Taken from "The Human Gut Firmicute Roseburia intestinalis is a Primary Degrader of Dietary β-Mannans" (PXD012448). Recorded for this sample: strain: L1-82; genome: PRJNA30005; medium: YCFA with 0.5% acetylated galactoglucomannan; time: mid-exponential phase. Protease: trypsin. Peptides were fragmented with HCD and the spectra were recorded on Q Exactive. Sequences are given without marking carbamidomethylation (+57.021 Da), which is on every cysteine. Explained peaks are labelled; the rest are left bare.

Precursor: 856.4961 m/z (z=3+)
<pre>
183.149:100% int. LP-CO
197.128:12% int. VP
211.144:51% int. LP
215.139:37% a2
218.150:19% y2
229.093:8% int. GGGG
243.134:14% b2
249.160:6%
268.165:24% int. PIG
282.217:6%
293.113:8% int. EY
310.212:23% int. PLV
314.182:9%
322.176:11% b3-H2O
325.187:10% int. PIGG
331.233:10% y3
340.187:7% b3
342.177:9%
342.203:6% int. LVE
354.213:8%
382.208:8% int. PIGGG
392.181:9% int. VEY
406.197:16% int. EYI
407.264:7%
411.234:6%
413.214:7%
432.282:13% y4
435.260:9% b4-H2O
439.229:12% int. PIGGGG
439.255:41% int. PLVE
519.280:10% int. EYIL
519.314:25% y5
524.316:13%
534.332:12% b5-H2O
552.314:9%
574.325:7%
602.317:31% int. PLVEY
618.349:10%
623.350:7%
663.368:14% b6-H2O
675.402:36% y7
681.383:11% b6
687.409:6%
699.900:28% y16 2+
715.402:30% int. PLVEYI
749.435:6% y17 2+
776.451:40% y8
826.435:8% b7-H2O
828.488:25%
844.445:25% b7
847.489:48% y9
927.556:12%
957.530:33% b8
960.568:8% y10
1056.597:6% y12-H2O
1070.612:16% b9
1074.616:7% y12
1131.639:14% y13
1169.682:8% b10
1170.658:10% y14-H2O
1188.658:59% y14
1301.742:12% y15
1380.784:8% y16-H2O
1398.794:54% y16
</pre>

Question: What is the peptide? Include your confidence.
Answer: ELPLVEYILVPIGGGGLATGVSTLAK
Certainty: 99%